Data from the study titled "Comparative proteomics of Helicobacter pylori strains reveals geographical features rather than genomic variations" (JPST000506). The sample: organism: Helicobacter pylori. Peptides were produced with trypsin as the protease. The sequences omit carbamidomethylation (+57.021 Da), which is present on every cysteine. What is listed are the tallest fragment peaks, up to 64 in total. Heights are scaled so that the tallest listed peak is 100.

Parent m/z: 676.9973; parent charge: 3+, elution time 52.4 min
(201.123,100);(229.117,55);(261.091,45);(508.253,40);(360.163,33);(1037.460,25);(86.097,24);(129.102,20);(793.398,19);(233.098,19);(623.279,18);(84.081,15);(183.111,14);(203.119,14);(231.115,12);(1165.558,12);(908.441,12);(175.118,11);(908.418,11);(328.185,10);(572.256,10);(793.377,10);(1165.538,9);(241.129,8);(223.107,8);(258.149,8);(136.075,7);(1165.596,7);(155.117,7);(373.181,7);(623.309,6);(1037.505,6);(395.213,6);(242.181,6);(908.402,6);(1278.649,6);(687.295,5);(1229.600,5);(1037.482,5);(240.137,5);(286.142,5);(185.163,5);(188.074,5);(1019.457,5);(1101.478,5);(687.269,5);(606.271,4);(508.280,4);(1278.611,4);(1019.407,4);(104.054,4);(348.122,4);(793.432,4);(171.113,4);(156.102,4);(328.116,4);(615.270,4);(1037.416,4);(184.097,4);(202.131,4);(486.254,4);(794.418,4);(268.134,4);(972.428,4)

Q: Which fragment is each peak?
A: 84.08 imm K-17, 86.10 imm L/I, 104.05 imm M, 136.08 imm Y, 175.12 y1, 201.12 a2, 229.12 b2, 286.14 DGI internal, 328.19 b3, 486.25 IKED internal, 508.25 y4-64, 572.26 y4, 606.27 y10-18^2, 615.27 y10^2, 623.28 y5-64, 687.27 y5, 793.38 y7-64, 908.40 y8-64, 1037.46 y9-64, 1165.54 y10-64, 1229.60 b11, 1278.61 y11-64

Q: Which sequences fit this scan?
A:
  DLVMEVIKEDGIDSYM[Oxidation]R, high, 99%

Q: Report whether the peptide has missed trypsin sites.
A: Missed sites: 1, after K8.

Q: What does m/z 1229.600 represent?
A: Ion b11 is the peak at m/z 1229.600: the first 11 residues (DLVMEVIKEDG), charge 1+.

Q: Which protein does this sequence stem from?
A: Hydantoinase B/oxoprolinase family protein (HG562_03450, A0AAE7TSL7, Helicobacter pylori), residues 233 to 249 (shared; other genes: 32).

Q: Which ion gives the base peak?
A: It is a2 at m/z 201.123: the first 2 residues (DL), charge 1+, minus CO.